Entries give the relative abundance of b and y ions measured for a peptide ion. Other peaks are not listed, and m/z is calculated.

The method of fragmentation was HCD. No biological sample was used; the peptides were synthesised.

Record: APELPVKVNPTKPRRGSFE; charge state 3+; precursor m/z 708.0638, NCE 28
[169.097,7%] <b2>
[298.140,25%] <b3>
[411.224,9%] <b4>
[644.841,2%] <y11(2+)>
[694.376,6%] <y12(2+)>
[758.423,8%] <y13(2+)>
[807.957,6%] <y14(2+)>
[856.484,100%] <y15(2+)>
[913.026,9%] <y16(2+)>
[977.547,10%] <y17(2+)>
[1026.073,1%] <y18(2+)>

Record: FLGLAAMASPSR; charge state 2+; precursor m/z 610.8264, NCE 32
[175.119,3%] <y1>
[261.160,32%] <b2>
[318.181,57%] <b3>
[359.204,10%] <y3>
[431.265,5%] <b4>
[446.236,21%] <y4>
[502.302,4%] <b5>
[517.273,34%] <y5>
[573.340,3%] <b6>
[648.313,45%] <y6>
[719.350,70%] <y7>
[790.388,97%] <y8>
[903.472,12%] <y9>
[960.493,100%] <y10>
[1073.577,4%] <y11>

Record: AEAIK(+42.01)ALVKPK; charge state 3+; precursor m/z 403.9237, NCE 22
[201.087,23%] <b2>
[244.166,4%] <y2>
[272.124,3%] <b3>
[372.261,3%] <y3>
[413.281,15%] <y7(2+)>
[469.823,16%] <y8(2+)>
[471.329,4%] <y4>
[505.342,100%] <y9(2+)>
[569.863,15%] <y10(2+)>
[584.413,4%] <y5>
[626.351,1%] <b6>
[655.450,8%] <y6>
[825.556,5%] <y7>